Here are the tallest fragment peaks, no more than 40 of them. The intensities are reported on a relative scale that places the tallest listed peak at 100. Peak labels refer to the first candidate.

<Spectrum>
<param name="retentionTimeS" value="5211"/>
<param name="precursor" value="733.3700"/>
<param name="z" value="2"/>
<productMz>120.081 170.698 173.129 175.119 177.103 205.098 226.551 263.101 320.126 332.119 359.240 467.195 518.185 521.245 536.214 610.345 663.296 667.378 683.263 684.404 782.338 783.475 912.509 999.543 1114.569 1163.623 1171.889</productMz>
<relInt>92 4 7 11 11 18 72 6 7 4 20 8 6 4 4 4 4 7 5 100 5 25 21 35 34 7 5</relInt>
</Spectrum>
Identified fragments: y6 684.404; imm(F) 120.081; y9 999.543; y10 1114.569; y7 783.475; y8 912.509; y3 359.240; b2 205.098; y1 175.119; a2 177.103; b4 467.195; y6-NH3 667.378; GFD internal 320.126; FD internal 263.101; b7 782.338; b6 683.263; b5-H2O 536.214
Likeliest peptide: FGFDSEVPLDALR
Estimated probability: 99%
Molecular formula: C67H100N16O21
Calculated mass: 1464.7249 Da
Mass error: +0.4 ppm
Cleavages seen: 8 of 12
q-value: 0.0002
Observed mass: 1464.725 Da
Residues whose order the peaks leave open: F1-G2, P8-D10, A11-L12

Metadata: The sample was sourced from Fomitopsis pinicola. Proteolysis: trypsin. Instrument for these spectra: Orbitrap Exploris 480.